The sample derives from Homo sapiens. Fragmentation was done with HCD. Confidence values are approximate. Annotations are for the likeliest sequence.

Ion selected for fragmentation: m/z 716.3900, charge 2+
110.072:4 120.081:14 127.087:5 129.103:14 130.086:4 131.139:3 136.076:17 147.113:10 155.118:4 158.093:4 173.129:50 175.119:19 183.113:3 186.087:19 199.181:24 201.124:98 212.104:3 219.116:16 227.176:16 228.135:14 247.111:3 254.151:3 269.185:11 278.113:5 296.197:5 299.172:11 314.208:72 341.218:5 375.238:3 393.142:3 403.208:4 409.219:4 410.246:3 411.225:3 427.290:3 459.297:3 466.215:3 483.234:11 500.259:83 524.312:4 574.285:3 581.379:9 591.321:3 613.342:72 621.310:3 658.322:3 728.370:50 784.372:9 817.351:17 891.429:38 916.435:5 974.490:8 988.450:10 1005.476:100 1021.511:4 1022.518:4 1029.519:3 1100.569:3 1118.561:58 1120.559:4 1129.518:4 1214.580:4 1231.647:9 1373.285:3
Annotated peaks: 175.12 [y1 +R], 403.21 [y3 +NN], 500.26 [y4 +P], 613.34 [y5 +L], 728.37 [y6 +D], 891.43 [y7 +Y], 1005.48 [y8 +N], 1118.56 [y9 +I], 1231.65 [y10 +I], 201.12 [b2 +SL], 314.21 [b3 +I], 427.29 [b4 +I], 158.09 [y1-NH3], 483.23 [y4-NH3], 988.45 [y8-NH3], 183.11 [b2-H2O], 296.20 [b3-H2O], 524.31 [b5-NH3], 173.13 [a2], 199.18 [internal LI-CO], 212.10 [internal PN], 227.18 [internal LI], 228.14 [internal IN], 278.11 [internal NY], 341.22 [internal IIN], 393.14 [internal NYD], 136.08 [imm(Y)]
Best candidate: SLIINYDLPNNR
Estimated probability: 90%
Modified residues: none
Chemical formula: C63H102N18O20
Calculated mass: 1430.7518 Da
Explained intensity: 77%
Protein match: Eukaryotic initiation factor 4A-III (EIF4A3, P38919)
Protein's organism: Homo sapiens
Residues the ladder does not order: S1-L2